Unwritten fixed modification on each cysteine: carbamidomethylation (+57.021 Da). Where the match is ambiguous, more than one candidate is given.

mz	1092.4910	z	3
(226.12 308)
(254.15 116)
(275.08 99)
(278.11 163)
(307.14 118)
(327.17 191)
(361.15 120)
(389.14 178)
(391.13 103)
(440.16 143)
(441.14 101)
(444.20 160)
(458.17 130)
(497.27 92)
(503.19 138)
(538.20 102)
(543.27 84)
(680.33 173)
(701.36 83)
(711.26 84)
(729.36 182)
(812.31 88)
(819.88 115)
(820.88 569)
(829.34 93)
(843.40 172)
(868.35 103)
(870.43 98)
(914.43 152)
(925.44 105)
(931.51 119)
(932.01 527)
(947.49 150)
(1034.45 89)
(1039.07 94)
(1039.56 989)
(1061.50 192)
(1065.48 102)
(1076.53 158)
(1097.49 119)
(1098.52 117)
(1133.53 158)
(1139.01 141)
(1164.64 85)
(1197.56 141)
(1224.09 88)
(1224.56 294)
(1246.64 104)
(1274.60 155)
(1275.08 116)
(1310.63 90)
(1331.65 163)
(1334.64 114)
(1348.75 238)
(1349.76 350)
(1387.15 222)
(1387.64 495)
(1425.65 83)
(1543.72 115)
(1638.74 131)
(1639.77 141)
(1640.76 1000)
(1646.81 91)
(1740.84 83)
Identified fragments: 307.14 [y2 +CK], 444.20 [y3 +H], 543.27 [y4 +V], 680.33 [y5 +H], 843.40 [y6 +Y], 914.43 [y7 +A], 1061.50 [y8 +F], 1224.56 [y9 +Y], 1387.64 [y10 +Y], 1543.72 [y12 +GV], 1640.76 [y13 +P], 820.88 [y13^2], 870.43 [y14^2 +V], 1065.48 [y17^2 +TCE], 1139.01 [y18^2 +F], 1224.09 [y20^2 +GI], 1274.60 [y21^2 +T], 1387.15 [y23^2 +PQ], 389.14 [b3 +[-17.0265]-QNY], 503.19 [b4 +N], 829.34 [b7 +PQT], 711.26 [b6-NH3], 812.31 [b7-NH3], 868.35 [b8-H2O], 361.15 [a3], 226.12 [internal PQ], 254.15 [internal VPG], 278.11 [internal NY], 327.17 [internal PQT], 391.13 [internal TCE], 497.27 [internal PQTGI], 538.20 [internal FTCE]
Peptide matches: {"[-17.0265]-QNYNPQTGIFTCEVPGVYYFAYHVHCK": "99%"}
Modifications: cyclisation to pyroglutamate on the N-terminus | Chemical formula: C151H207N37O42S2 | Calculated monoisotopic mass: 3274.4641 Da | Bond coverage: 18 of 26 | Species: Homo sapiens | Precursor neutral mass: 3274.451 Da

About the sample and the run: Material from Homo sapiens was analysed. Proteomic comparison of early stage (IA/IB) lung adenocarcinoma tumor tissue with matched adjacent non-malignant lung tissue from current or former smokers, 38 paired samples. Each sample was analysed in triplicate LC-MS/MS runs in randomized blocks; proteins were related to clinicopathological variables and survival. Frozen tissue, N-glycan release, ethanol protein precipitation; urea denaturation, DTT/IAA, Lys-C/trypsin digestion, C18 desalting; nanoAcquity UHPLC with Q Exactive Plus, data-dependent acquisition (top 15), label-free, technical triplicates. The sample: material: lung tissue; clinical group: lung adenocarcinoma tumor; method: nanoLC-MS/MS, Q Exactive Plus, data-dependent, label-free. Enzymatic digestion was performed using trypsin. Which fragmentation method? HCD.